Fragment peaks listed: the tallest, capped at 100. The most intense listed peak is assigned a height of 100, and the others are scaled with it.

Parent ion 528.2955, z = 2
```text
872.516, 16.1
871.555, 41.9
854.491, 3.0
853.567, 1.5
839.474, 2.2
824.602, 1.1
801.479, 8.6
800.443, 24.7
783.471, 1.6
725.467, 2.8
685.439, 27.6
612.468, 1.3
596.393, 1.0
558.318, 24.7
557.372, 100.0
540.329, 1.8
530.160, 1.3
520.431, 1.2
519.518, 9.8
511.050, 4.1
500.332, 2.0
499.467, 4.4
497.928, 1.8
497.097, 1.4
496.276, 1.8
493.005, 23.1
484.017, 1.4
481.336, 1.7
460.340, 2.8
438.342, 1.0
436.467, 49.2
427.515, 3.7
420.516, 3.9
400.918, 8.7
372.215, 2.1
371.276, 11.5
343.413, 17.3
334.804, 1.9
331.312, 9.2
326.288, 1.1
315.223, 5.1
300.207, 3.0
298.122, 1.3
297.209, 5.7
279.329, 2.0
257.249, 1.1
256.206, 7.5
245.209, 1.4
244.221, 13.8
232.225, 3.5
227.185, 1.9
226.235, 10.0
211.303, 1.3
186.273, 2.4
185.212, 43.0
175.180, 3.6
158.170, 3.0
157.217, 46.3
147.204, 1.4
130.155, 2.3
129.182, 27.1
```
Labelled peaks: nothing assigned
Candidates:
* ALADKPEVGR [0.60]
* other [0.40]
Observed mass: 1054.576 Da

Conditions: Sample details: run type: standard. Method used for fragmentation: HCD. Sample: chemically synthesised peptides.